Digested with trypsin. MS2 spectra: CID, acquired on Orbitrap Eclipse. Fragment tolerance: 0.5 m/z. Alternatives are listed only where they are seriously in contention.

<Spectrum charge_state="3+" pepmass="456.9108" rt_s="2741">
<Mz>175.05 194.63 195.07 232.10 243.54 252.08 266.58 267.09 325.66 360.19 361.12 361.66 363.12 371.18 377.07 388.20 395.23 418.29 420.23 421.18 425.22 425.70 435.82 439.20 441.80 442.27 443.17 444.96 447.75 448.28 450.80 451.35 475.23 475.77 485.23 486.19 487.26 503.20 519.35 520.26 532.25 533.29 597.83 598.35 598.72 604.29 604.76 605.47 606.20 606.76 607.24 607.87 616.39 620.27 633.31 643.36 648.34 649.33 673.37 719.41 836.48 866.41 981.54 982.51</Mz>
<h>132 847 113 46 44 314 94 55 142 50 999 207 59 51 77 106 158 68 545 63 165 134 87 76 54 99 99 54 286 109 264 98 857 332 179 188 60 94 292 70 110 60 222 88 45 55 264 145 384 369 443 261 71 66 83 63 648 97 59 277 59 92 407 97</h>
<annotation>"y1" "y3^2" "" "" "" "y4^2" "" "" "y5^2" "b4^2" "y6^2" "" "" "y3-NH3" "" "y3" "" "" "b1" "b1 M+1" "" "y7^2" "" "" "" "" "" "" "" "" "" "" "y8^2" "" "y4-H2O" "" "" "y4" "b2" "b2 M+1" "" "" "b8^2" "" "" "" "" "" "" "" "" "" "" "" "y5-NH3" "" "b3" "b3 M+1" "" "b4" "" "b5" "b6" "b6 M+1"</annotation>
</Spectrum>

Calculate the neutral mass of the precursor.
Neutral mass = 3 × (m/z − 1.00728) = 1367.711 Da.

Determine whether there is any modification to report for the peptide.
Yes, this peptide carries a TMTpro tag on the N-terminus.

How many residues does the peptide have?
Number of residues: 9.

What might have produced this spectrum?
(tmtpro)-DVEAFDGRR (99%)